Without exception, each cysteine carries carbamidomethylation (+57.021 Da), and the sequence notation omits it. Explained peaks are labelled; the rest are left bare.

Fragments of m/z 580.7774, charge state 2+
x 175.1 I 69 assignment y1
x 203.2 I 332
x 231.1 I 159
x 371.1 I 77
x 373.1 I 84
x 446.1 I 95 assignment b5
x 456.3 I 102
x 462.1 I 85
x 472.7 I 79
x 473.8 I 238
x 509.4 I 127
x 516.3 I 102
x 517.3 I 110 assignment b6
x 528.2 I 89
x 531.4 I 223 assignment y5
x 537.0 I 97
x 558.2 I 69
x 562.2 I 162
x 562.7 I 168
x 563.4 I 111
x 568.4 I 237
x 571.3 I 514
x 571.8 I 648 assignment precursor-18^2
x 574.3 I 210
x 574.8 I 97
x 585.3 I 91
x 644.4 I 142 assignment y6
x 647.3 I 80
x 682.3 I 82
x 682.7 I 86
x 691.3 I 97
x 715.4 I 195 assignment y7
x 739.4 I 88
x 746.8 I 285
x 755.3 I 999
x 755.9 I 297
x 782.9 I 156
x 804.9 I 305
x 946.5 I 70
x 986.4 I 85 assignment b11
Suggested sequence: GSDGEALDAAVR (probable)
Modifications: none | Formula: C46H77N15O20 | Explained intensity: 21% | Bond coverage: 4 of 11 | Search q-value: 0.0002 | Protein match: ABC transporter domain-containing protein (AB1Y20_000498, A0AB34KAL6) | Location: 726-737 | Protein's organism: Prymnesium parvum | Precursor neutral mass: 1159.540 Da

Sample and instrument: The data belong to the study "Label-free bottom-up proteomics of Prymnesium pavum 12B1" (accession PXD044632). This one is from Prymnesium parvum. Sample details: strain: 12B1; material: lyophilized cell pellet; extract: tryptic peptides (urea/SDS lysate). Digestion was done with trypsin. Instrument used: Orbitrap Fusion. Fragmentation used: CID. Fragment masses are of low resolution, good to about 0.5 m/z.